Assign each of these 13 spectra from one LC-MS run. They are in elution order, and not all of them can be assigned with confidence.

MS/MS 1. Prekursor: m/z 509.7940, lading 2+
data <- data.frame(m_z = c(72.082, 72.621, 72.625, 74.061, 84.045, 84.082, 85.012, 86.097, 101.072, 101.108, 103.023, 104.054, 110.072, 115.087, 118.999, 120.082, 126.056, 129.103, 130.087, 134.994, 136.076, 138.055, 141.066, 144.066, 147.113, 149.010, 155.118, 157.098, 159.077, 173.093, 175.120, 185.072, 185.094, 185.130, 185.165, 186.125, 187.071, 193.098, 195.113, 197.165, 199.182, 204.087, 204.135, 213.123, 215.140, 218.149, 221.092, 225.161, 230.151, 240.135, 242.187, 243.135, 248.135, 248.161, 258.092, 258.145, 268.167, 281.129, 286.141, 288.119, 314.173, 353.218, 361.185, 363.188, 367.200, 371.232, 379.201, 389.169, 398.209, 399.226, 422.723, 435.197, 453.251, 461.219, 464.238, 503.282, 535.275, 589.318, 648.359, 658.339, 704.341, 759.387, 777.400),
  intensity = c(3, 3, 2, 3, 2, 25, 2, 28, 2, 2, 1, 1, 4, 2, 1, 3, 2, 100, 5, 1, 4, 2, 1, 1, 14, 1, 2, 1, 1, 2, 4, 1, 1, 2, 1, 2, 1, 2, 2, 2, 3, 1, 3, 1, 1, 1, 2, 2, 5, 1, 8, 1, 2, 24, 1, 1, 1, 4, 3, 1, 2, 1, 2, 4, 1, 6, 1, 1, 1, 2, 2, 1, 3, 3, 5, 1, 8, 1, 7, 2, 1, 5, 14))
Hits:
#1 LKEIATDTK: confident, 99%
Calculated monoisotopic mass: 1017.5706 Da; Matched intensity: 72%; Order taken from the database: none
Labelled peaks: imm. T (74.06), imm. E-H2O (84.05), imm. K-NH3 (84.08), imm. L/I (86.10), imm. K (101.11), y1-H2O (129.10), y1-NH3 (130.09), y1 (147.11), b2-NH3 (225.16), y2-H2O (230.15), b2 (242.19), y2 (248.16), int(ATD) (288.12), int(EIA) (314.17), b3-H2O (353.22), y3 (363.19), b3 (371.23), int(ATDT) (389.17), y8²⁺ (453.25), y4 (464.24), y5 (535.28), y6 (648.36), y7-H2O (759.39), y7 (777.40)

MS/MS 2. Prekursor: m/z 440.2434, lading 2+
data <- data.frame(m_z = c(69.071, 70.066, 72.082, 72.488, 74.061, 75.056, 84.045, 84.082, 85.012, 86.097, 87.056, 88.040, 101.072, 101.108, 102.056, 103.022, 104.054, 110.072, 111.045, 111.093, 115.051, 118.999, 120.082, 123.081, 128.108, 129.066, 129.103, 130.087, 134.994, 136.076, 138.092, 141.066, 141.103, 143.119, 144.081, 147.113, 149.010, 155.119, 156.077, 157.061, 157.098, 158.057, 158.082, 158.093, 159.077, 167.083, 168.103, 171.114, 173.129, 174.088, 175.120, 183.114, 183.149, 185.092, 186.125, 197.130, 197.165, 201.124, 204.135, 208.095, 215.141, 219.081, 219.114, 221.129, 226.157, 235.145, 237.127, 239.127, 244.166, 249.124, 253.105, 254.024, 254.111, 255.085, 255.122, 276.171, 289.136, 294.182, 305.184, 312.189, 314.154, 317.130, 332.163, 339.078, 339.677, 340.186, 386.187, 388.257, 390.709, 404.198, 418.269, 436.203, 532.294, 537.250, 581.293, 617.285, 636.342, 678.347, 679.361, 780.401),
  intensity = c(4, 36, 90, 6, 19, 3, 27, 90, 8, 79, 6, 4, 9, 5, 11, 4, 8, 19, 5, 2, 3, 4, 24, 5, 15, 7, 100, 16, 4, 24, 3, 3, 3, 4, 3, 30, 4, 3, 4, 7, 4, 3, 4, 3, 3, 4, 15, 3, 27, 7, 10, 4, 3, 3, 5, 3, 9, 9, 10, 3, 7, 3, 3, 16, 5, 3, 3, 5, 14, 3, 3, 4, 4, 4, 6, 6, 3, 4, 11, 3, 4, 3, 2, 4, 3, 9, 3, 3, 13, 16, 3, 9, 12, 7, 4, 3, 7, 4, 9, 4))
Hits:
#1 VTFKC(cam)PK: probable, 95%
Calculated monoisotopic mass: 878.4684 Da; Matched intensity: 52%; Order taken from the database: none
Labelled peaks: imm. P (70.07), imm. V (72.08), imm. T (74.06), imm. K-NH3 (84.08), imm. K (101.11), imm. F (120.08), y1-H2O (129.10), y1-NH3 (130.09), y1 (147.11), a2 (173.13), b2-H2O (183.11), b2 (201.12), y2-H2O (226.16), y2 (244.17), y5²⁺ (340.19), y3-H2O (386.19), y6²⁺ (390.71), y3 (404.20), int(FKC(cam)) (436.20), y4 (532.29), int(TFKC(cam)) (537.25), y5 (679.36), y6 (780.40)

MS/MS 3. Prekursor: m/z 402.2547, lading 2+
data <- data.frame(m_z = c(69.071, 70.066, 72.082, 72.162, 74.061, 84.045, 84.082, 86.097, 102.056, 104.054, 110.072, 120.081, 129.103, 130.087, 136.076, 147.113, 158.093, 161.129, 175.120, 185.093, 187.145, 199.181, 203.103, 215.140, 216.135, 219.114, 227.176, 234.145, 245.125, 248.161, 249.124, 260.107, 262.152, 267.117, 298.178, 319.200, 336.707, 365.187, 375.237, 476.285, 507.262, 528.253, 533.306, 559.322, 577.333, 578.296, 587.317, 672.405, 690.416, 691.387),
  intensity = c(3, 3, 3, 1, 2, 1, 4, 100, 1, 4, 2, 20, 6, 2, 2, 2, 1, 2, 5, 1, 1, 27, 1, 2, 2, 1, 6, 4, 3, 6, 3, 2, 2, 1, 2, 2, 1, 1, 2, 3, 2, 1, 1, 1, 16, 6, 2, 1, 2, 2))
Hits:
#1 ILTTISR: probable, 95%
Calculated monoisotopic mass: 802.4913 Da; Matched intensity: 65%; Order taken from the database: none
Labelled peaks: imm. T (74.06), imm. L/I (86.10), y1-NH3 (158.09), y1 (175.12), int(TT-H2O) (185.09), int(LT-CO) (187.15), a2 (199.18), int(TT) (203.10), int(LT) (215.14), b2 (227.18), y2-NH3 (245.13), y2 (262.15), y6-H2O²⁺ (336.71), y3 (375.24), y4 (476.29), y5-H2O (559.32), y5 (577.33), y6-H2O (672.41), y6 (690.42)

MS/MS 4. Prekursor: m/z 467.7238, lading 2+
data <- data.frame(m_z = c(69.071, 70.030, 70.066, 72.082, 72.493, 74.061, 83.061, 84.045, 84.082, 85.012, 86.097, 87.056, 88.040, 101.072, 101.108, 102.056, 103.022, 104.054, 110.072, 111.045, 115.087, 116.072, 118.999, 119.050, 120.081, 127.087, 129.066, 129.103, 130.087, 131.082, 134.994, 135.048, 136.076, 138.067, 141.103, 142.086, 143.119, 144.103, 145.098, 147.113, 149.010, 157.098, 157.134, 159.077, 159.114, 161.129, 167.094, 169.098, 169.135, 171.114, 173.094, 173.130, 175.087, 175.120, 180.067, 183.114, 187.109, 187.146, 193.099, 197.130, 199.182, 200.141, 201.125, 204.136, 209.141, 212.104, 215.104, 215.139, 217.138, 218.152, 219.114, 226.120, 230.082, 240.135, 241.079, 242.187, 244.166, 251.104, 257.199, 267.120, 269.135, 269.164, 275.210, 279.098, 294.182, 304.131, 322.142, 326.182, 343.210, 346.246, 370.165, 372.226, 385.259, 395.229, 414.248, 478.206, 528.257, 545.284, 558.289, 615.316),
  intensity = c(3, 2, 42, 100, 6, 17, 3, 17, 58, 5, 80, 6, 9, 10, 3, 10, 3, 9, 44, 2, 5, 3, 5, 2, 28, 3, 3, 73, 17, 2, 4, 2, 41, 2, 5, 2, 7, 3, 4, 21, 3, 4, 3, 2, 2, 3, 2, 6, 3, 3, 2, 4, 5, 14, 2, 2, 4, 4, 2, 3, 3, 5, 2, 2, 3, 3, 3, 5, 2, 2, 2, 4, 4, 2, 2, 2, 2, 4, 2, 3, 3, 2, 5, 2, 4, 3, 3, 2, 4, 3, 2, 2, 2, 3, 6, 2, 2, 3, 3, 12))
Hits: no reliable match

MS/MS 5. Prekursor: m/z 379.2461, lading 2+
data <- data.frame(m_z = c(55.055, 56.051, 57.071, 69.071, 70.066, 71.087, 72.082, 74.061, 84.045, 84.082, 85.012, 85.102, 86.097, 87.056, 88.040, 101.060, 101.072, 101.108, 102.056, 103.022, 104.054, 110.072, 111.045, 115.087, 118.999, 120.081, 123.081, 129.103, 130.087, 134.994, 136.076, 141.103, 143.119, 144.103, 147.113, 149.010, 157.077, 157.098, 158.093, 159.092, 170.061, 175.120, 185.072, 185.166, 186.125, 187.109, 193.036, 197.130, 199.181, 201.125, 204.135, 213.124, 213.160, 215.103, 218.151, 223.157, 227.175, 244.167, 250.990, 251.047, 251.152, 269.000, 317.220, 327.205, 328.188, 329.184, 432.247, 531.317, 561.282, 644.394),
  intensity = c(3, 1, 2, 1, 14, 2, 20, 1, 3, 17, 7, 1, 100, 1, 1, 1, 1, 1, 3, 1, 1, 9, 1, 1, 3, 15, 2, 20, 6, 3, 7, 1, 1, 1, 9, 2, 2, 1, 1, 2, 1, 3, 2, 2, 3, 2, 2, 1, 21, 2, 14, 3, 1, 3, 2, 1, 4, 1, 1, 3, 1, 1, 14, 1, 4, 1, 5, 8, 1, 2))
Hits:
#1 LLVDLGK: probable, 95%
Calculated monoisotopic mass: 756.4745 Da; Matched intensity: 67%; Order taken from the database: none
Labelled peaks: imm. V (72.08), imm. K-NH3 (84.08), imm. L/I (86.10), imm. D (88.04), imm. K (101.11), y1-H2O (129.10), y1-NH3 (130.09), y1 (147.11), int(LV-CO) (185.17), y2-H2O (186.13), y2-NH3 (187.11), a2 (199.18), y2 (204.14), int(LV) (213.16), int(VD) (215.10), b2 (227.18), y3 (317.22), int(LVD) (328.19), y4 (432.25), y5 (531.32), y6 (644.39)

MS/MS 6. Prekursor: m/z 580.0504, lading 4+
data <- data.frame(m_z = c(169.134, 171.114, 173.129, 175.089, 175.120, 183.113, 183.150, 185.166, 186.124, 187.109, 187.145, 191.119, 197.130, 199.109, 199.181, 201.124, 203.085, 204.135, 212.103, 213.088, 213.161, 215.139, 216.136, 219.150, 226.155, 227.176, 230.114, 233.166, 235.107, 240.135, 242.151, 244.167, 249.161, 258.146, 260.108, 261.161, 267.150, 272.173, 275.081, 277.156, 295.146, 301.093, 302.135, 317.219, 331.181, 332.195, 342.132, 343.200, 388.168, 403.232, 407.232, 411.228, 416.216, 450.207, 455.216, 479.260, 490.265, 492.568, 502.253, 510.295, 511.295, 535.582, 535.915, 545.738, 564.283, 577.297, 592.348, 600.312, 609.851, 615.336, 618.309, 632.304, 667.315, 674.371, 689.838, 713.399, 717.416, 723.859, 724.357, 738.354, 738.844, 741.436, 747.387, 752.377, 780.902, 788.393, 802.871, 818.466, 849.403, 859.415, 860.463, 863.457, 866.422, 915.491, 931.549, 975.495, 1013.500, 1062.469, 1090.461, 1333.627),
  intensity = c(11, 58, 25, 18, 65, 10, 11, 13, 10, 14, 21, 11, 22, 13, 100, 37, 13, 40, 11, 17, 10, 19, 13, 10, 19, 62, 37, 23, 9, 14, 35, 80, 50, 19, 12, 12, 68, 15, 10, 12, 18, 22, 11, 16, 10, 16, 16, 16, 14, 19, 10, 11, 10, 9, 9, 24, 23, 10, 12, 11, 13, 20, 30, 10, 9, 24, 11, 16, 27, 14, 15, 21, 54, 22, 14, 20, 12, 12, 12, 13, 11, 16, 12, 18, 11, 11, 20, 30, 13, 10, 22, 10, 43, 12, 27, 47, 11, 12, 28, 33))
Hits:
#1 GLAMGVTQILPEEDRHYYPK: probable, 90%
Calculated monoisotopic mass: 2316.1573 Da; Matched intensity: 15%; Order taken from the database: G1-L2, M4-I9, P11-D14, R15-Y17
Labelled peaks: b2 (171.11), y2-H2O (226.16), b3 (242.15), y2 (244.17), y3 (407.23), y10²⁺ (667.32), y11²⁺ (723.86), b19³⁺ (724.36), y6 (863.46), y10 (1333.63)
Probable second peptide in the scan: FFNC(cam)LFQGK (2+, m/z 580.78): y2 (204.14), b2 (295.15), y3 (332.20), y4 (479.26), y5 (592.35), y6 (752.38), y7 (866.42)

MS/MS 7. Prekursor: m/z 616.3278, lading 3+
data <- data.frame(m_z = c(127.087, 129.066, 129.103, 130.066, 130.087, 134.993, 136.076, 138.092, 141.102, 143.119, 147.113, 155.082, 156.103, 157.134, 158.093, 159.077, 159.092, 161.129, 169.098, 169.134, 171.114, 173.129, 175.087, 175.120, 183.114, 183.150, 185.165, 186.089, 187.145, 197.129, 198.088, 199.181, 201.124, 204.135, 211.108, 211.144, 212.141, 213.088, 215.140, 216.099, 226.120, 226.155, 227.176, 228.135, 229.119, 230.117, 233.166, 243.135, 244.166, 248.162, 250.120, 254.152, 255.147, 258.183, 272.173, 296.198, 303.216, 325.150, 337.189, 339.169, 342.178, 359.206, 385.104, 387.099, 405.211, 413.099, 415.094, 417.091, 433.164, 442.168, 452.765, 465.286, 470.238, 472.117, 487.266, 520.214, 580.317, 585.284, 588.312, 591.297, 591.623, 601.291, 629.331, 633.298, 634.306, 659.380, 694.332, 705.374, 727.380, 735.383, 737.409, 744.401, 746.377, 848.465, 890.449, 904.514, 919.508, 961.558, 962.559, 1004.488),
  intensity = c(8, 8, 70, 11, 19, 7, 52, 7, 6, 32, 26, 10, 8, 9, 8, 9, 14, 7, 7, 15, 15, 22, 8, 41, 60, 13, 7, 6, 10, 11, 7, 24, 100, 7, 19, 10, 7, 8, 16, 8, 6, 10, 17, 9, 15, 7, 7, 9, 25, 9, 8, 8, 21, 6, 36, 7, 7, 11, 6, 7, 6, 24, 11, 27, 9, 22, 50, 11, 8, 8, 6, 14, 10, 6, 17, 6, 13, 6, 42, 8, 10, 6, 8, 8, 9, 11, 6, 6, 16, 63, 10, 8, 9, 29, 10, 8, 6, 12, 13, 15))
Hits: unidentified

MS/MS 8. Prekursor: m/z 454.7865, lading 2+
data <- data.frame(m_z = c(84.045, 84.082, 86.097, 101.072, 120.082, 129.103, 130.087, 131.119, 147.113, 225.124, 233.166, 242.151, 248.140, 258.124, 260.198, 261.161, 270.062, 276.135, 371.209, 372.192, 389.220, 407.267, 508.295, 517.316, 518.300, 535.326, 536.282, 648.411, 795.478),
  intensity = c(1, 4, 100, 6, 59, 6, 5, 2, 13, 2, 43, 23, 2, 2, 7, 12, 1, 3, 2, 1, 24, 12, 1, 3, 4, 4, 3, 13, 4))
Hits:
#1 LFLQFIK: confident, 98%
Calculated monoisotopic mass: 907.5531 Da; Matched intensity: 96%; Order taken from the database: none
Labelled peaks: imm. Q-NH3 (84.05), imm. K-NH3 (84.08), imm. L/I (86.10), imm. Q (101.07), imm. F (120.08), y1-H2O (129.10), y1-NH3 (130.09), y1 (147.11), a2 (233.17), int(LQ) (242.15), int(QF-CO) (248.14), y2 (260.20), b2 (261.16), int(QF) (276.14), int(FLQ) (389.22), y3 (407.27), y4-H2O (517.32), y4-NH3 (518.30), y4 (535.33), y5 (648.41), y6 (795.48)

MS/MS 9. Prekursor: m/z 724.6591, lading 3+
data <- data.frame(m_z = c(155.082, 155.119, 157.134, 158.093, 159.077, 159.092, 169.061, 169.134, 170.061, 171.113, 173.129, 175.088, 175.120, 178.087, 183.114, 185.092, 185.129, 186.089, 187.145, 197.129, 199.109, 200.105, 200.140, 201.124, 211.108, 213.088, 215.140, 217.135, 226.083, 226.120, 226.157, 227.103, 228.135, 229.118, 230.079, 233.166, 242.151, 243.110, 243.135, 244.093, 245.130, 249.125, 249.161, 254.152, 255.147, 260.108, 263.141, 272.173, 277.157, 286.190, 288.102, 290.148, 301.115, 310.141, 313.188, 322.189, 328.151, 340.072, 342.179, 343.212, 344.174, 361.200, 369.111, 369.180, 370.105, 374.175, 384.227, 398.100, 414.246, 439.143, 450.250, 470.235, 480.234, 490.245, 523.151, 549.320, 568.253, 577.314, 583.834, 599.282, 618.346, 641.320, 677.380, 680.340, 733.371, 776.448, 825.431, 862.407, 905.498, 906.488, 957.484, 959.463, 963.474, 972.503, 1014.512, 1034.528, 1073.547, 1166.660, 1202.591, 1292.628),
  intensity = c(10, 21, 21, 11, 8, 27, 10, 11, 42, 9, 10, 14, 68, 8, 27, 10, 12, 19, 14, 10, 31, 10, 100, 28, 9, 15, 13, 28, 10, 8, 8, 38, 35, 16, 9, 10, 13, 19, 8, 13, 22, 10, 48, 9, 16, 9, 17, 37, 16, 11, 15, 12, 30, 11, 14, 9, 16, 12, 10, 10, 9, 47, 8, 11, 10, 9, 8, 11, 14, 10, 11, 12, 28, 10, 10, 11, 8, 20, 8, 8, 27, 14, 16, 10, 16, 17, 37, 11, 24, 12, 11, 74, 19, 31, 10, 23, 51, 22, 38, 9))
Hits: unidentified

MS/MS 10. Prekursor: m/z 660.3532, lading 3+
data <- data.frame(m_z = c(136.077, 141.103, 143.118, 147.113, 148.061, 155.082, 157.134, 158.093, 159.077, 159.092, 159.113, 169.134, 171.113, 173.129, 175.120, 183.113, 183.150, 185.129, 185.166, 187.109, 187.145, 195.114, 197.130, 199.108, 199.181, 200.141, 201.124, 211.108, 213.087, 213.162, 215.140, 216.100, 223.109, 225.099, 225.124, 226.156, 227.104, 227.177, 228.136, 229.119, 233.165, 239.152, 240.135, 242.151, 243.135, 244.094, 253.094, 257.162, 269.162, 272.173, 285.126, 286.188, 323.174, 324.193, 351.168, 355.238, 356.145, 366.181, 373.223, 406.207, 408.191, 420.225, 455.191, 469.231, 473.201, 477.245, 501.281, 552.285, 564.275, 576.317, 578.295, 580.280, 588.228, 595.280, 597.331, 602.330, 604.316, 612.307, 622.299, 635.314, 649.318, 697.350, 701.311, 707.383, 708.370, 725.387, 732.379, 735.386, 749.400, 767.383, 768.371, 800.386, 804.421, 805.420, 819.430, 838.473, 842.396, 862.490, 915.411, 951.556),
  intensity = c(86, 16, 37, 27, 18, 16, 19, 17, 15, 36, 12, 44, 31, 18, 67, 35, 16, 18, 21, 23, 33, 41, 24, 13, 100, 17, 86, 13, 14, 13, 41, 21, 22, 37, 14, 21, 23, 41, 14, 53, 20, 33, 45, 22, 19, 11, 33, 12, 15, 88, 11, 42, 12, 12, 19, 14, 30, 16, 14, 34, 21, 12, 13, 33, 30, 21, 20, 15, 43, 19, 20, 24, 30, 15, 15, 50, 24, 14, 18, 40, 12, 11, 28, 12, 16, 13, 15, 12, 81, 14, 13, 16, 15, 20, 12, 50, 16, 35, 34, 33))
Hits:
#1 IIQKPEEIIDVIDHSTE: confident, 99%
Calculated monoisotopic mass: 1978.0259 Da; Matched intensity: 16%; Order taken from the database: K4-E7, H14-T16
Labelled peaks: y1 (148.06), a2 (199.18), b2 (227.18), b4-H2O²⁺ (233.17), b3 (355.24), y4-H2O (455.19), y4 (473.20), y5 (588.23), y6 (701.31), y7 (800.39), b7 (838.47), y8 (915.41), b8 (951.56)

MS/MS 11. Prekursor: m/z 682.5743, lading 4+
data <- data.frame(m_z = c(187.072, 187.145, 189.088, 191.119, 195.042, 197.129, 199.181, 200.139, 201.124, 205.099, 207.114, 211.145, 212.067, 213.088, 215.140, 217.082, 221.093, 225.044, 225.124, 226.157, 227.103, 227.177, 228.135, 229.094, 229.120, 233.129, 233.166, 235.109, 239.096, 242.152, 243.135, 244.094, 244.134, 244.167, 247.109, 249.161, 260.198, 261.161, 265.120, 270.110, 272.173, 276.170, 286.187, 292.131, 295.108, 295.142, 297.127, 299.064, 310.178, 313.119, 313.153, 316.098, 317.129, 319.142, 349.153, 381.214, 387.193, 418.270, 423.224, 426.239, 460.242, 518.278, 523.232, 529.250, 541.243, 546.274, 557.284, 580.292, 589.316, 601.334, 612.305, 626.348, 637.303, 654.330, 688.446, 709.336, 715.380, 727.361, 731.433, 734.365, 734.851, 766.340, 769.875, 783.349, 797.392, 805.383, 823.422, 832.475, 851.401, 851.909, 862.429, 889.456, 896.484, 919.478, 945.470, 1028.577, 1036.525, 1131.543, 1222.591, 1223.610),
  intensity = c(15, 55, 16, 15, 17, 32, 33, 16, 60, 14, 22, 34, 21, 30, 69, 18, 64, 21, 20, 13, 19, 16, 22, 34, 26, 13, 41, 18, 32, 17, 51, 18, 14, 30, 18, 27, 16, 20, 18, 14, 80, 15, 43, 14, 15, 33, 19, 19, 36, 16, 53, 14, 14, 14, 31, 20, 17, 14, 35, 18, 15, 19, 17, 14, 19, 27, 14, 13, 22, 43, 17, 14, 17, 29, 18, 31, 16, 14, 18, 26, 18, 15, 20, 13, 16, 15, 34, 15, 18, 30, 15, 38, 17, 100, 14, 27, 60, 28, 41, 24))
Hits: unknown

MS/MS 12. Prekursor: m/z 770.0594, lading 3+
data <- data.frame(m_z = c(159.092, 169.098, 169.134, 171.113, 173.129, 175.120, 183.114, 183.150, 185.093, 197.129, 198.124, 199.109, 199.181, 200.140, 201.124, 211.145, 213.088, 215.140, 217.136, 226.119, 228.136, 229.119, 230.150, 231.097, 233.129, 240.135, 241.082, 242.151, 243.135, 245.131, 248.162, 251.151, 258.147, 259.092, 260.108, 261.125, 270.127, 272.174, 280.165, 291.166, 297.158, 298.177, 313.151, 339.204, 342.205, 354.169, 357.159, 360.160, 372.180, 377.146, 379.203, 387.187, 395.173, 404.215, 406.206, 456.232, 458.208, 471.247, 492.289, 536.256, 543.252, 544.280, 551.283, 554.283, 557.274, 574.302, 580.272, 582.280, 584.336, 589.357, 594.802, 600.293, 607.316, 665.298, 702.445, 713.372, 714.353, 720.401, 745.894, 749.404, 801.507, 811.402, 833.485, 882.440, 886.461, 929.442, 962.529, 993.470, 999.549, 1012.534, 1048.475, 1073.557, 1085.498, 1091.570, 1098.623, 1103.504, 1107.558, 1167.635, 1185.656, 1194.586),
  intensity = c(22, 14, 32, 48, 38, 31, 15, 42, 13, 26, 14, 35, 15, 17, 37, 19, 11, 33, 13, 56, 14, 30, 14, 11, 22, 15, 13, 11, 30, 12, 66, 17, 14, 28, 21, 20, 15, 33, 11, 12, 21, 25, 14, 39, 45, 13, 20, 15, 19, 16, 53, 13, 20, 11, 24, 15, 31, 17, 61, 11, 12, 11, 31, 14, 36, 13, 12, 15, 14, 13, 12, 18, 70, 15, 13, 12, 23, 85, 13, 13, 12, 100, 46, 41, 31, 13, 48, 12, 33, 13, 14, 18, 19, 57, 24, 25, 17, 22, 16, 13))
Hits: no confident match

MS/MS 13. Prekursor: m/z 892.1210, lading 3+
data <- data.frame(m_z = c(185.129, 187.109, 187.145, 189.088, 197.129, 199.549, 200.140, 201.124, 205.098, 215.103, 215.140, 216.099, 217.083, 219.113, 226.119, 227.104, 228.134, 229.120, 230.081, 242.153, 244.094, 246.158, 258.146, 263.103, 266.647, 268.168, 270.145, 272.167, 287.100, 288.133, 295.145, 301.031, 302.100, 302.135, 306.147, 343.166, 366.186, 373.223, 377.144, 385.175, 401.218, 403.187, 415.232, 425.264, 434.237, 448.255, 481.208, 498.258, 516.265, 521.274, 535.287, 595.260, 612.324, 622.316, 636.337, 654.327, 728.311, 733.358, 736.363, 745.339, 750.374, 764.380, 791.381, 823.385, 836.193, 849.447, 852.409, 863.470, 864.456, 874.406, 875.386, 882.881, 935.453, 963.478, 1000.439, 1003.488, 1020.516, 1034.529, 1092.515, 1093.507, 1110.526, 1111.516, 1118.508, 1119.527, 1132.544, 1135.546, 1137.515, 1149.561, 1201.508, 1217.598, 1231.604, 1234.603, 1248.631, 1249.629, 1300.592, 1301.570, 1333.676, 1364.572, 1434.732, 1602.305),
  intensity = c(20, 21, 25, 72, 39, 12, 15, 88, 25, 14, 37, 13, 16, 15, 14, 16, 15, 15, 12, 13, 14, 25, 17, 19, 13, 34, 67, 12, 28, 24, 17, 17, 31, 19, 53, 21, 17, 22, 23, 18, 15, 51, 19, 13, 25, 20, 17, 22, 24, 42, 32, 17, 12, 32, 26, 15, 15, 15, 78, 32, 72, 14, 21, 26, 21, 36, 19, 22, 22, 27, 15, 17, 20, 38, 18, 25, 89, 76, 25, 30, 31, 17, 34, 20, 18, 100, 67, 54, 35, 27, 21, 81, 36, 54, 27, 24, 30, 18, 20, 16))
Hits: not identified

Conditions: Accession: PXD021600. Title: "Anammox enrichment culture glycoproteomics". The study's record names Candidatus Kuenenia stuttgartensis and Candidatus Brocadia sapporoensis. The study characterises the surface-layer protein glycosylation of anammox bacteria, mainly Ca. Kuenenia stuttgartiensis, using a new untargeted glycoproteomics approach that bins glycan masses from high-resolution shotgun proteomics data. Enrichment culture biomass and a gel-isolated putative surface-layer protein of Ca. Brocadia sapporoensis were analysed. The sample: material: enrichment culture biomass. The sample was digested using trypsin. Precursors were fragmented using HCD; instrument: Q Exactive.